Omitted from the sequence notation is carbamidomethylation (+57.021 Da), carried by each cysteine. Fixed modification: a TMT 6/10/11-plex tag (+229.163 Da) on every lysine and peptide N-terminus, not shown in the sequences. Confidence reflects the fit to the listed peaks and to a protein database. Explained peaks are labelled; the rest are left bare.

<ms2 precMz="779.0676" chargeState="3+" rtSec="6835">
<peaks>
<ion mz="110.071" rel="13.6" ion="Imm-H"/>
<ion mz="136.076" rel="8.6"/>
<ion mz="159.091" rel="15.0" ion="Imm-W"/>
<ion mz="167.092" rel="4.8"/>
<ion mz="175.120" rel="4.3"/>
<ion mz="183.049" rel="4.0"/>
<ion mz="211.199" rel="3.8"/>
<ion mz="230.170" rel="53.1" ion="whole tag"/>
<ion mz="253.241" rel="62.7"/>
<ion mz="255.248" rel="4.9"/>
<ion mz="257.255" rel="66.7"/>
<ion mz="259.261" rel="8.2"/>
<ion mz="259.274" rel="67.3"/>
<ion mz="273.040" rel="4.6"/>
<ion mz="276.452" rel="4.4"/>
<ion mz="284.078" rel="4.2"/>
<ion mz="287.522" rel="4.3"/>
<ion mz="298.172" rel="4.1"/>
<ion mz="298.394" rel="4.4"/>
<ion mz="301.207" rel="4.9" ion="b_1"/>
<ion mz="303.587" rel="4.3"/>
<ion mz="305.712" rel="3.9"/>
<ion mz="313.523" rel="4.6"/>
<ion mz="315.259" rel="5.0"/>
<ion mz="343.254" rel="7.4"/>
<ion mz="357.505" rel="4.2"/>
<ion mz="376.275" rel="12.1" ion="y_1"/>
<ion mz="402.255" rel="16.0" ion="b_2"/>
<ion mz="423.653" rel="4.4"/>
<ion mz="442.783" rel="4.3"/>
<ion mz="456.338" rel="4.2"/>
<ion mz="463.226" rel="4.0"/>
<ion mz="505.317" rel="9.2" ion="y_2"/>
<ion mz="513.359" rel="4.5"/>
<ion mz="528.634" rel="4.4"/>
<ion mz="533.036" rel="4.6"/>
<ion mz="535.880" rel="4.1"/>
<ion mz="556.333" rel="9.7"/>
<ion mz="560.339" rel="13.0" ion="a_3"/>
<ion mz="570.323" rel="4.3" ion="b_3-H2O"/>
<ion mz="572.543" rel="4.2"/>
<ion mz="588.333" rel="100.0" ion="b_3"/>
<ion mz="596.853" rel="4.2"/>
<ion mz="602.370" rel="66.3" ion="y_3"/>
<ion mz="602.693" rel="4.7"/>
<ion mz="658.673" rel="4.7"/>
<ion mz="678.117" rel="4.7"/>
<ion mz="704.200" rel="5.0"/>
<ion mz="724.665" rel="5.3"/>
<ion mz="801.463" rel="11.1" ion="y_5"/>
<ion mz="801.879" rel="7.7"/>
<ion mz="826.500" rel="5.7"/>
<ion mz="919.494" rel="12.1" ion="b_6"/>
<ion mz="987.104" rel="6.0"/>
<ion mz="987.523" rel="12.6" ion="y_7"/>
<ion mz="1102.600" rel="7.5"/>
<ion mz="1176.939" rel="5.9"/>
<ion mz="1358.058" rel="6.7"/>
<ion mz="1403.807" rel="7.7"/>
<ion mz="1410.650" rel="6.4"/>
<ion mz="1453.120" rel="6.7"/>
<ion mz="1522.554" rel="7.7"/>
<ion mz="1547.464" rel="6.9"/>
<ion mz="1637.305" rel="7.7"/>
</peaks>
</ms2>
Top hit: ATWPPHWNEGEAQPEK, probability 99%
Molecular formula: C101[13C]8H157N25[15N]2O30; Precursor error: +0.5 ppm; Intensity explained: 43%; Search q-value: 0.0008; Precursor neutral mass: 2334.181 Da

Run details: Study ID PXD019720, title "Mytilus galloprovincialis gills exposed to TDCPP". Derived from Mytilus galloprovincialis. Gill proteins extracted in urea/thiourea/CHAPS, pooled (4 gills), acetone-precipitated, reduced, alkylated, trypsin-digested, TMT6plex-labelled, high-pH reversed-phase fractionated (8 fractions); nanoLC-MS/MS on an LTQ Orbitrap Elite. Digested with trypsin. For these measurements the instrument was LTQ Orbitrap Elite.